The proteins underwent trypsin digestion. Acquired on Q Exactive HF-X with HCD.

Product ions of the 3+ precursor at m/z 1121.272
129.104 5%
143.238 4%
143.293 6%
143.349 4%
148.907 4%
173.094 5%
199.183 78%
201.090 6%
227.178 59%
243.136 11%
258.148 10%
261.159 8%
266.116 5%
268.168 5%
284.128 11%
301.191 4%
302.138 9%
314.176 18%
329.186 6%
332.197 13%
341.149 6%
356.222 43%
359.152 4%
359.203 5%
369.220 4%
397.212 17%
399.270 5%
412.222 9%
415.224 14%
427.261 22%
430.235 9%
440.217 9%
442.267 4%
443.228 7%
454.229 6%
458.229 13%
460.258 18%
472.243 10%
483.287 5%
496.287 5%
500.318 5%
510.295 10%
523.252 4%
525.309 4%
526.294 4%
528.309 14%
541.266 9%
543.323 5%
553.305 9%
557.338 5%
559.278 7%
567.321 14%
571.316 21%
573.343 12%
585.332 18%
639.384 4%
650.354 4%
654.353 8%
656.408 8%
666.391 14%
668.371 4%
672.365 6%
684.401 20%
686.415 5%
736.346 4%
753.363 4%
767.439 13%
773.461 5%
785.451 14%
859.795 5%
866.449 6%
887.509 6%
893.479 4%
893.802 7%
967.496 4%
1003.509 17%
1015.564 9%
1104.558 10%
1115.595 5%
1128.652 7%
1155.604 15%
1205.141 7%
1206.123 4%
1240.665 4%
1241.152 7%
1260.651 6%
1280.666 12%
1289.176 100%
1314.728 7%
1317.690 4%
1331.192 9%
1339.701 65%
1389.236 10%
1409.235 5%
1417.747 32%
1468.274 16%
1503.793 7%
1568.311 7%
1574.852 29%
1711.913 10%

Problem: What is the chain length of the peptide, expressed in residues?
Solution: The peptide has 30 residues.

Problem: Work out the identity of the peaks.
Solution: 261.159: y2+ +NK; 332.197: y3+ +A; 460.258: y4+ +Q; 573.343: y5+ +L; 773.461: y7+ +SL; 887.509: y8+ +N; 1015.564: y9+ +Q; 1128.652: y10+ +I; 1314.728: y11+ +W; 1574.852: y13+ +PY; 1711.913: y14+ +H; 1155.604: y19++; 1205.141: y20++ +V; 1289.176: y22++ +PA; 1339.701: y23++ +T; 1389.236: y24++ +V; 1417.747: y25++ +G; 1468.274: y26++ +T; 1503.793: y27++ +A; 1568.311: y28++ +E; 227.178: b2+ +II; 356.222: b3+ +E; 427.261: b4+ +A; 528.309: b5+ +T; 585.332: b6+ +G; 684.401: b7+ +V; 785.451: b8+ +T; 129.104: y1-H2O+; 443.228: y4-NH3+; 1280.666: y22-NH3++; 1331.192: y23-NH3++; 1409.235: y25-NH3++; 510.295: b5-H2O+; 567.321: b6-H2O+; 666.391: b7-H2O+; 767.439: b8-H2O+; 199.183: a2+; 500.318: a5+; 557.338: a6+; 656.408: a7+; 1115.595: prec-NH3+++; 173.094: int(AT); 201.090: int(EA); 243.136: int(IE); 258.148: int(TGV); 268.168: int(PAV); 284.128: int(EAT-H2O); 302.138: int(EAT); 314.176: int(IEA); 329.186: int(ATGV); 369.220: int(VTPA); 415.224: int(IEAT)

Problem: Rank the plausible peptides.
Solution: IIEATGVTPAVNQNEIHPYWIQNSLLQANK
Estimated probability: 0.99

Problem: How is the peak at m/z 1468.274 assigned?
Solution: m/z 1468.274, ion y26++, the last 26 residues (TGVTPAVNQNEIHPYWIQNSLLQANK), charge 2+.

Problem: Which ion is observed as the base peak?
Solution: That's y22++ at m/z 1289.176, in other words the last 22 residues (PAVNQNEIHPYWIQNSLLQANK), charge 2+.

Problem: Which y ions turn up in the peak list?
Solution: y2, y3, y4, y5, y7, y8, y9, y10, y11, y13, y14, y19, y20, y22, y23, y24, y25, y26, y27 and y28.

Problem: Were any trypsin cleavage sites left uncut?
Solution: Zero missed sites.